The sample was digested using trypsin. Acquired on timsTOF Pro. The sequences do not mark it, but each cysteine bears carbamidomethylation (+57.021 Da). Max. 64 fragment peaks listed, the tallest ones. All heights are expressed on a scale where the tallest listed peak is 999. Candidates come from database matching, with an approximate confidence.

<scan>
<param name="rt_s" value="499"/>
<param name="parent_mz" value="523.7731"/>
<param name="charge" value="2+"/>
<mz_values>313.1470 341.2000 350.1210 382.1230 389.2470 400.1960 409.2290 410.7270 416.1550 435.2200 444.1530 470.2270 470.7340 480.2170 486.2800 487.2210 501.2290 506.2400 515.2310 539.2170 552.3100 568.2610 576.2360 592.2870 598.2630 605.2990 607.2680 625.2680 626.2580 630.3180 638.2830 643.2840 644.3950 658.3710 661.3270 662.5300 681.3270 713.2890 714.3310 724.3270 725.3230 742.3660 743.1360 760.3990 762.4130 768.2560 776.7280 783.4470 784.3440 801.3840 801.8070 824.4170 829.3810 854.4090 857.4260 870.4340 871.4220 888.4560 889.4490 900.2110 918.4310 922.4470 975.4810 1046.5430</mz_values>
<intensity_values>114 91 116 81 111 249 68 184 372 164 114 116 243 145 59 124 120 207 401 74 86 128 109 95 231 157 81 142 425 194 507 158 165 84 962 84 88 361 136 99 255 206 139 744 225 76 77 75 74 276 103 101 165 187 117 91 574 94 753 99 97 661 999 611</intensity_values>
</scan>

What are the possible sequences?
ASQVDHYVK
Est. probability: 0.90

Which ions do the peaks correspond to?
int HYV	400.1960
int DHY	416.1550
int QVDH	480.2170
b5+	501.2290
b6+	638.2830
y5+	661.3270
y6+	760.3990
y7-H2O+	870.4340
y7-NH3+	871.4220
y7+	888.4560
y8+	975.4810

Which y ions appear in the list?
y5, y6, y7 and y8.

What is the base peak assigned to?
The signal at m/z 975.4810 is annotated y8+: the last 8 residues (SQVDHYVK), charge 1+.